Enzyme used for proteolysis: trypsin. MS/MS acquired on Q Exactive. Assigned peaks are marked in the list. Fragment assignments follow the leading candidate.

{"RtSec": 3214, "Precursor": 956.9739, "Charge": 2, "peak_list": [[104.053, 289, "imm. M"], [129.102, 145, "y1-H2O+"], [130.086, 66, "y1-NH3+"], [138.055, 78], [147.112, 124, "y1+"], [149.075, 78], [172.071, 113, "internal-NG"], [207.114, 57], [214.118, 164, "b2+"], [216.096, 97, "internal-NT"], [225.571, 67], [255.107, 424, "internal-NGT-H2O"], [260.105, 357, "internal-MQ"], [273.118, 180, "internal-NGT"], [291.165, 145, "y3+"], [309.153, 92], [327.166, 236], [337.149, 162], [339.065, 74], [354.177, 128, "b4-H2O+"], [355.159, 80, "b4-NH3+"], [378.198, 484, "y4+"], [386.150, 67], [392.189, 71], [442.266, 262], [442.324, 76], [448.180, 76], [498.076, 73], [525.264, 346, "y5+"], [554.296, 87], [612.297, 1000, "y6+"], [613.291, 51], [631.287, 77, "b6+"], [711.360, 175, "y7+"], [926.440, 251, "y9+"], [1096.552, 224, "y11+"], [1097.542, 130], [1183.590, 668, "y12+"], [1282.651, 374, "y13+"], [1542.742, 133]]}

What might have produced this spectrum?
VNGTMQVSGLNTVSFSGSK [99%]

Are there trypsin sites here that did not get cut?
Zero.

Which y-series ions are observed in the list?
y1, y3, y4, y5, y6, y7, y9, y11, y12 and y13.